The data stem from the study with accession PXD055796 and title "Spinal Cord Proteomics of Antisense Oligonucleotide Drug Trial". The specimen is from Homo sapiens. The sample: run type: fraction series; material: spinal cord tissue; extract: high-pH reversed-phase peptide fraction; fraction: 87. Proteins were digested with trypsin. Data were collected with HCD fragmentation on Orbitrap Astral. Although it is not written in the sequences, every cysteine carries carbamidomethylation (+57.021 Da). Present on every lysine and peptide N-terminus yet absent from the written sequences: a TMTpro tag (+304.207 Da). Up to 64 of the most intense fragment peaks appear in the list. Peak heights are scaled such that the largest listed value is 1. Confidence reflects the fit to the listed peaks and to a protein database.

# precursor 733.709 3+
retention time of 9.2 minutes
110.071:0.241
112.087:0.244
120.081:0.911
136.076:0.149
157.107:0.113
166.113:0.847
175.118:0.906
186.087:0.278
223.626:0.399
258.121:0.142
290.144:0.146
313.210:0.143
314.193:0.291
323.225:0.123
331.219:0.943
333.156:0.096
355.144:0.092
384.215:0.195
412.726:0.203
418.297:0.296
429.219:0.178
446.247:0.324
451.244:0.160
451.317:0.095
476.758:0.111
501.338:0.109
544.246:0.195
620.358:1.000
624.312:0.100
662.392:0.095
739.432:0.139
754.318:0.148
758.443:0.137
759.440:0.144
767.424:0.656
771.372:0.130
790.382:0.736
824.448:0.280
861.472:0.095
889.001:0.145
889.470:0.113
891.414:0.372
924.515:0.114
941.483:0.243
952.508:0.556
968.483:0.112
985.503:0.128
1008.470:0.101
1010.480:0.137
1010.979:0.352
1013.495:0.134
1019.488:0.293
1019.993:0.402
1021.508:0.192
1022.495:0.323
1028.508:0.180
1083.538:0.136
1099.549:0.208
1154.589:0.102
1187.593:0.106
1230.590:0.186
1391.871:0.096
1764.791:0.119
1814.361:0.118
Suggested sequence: ISDFGQMASGLNIDDRR
Est. probability: 0.99
Formula: C86[13C]7H152N26[15N]2O31S; Calculated monoisotopic mass: 2198.1075 Da; Cleavages seen: 11 of 16; Precursor neutral mass: 2198.105 Da; Stretches of unproven order: S2-D3, S9-G10, L11-D14
Peak identities: immonium R-17 = 112.087 | immonium F = 120.081 | y1-18 = 157.107 | y2^2+ = 166.113 | y1 = 175.118 | GQ internal = 186.087 | y3^2+ = 223.626 | y2-18 = 313.210 | y2-17 = 314.193 | y2 = 331.219 | FGQ internal = 333.156 | b1 = 418.297 | y3-17 = 429.219 | y3 = 446.247 | y7^2+ = 451.244 | y4-17 = 544.246 | b3 = 620.358 | y11^2+ = 624.312 | a4 = 739.432 | b4 = 767.424 | y6-17 = 771.372 | y14^2+ = 790.382 | b5 = 824.448 | y16^2+ = 891.414 | a6 = 924.515 | y8-17 = 941.483 | b6 = 952.508 | y9-17 = 1028.508 | b7 = 1083.538 | y10-17 = 1099.549 | b8 = 1154.589 | y11-17 = 1230.590 | y16-17 = 1764.791